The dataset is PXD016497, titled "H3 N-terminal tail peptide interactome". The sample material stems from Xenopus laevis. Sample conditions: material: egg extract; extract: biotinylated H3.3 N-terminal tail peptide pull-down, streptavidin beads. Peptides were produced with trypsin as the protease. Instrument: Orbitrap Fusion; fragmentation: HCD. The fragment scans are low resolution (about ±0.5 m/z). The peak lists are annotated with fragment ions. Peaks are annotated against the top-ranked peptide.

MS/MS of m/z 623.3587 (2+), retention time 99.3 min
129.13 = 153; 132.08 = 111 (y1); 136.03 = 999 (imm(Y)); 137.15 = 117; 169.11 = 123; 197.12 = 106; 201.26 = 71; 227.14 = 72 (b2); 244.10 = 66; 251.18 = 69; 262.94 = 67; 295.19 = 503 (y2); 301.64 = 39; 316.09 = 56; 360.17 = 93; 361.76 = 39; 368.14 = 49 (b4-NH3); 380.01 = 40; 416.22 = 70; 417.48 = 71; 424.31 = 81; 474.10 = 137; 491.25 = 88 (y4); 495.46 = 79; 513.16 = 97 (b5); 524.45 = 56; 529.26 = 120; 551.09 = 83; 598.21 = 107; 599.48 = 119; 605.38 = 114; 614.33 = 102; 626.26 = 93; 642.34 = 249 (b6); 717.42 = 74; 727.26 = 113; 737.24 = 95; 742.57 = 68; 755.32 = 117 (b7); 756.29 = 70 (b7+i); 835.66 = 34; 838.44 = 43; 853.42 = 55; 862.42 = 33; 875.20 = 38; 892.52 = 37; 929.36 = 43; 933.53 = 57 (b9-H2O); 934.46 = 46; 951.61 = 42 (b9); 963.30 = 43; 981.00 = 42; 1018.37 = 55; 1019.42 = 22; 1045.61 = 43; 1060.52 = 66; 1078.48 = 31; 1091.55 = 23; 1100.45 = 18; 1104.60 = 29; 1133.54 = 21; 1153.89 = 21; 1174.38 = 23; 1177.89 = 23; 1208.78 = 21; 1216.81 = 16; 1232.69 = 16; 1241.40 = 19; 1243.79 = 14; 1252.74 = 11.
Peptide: LLTGQEIPVYL [0.99]
PTMs: none; Calculated mass: 1244.7016 Da; Mass error: +1.0 ppm; Explained intensity: 41%; Cleavages seen: 6 of 10; Neutral mass: 1244.703 Da; Residues whose order the peaks leave open: T3-Q5, P8-V9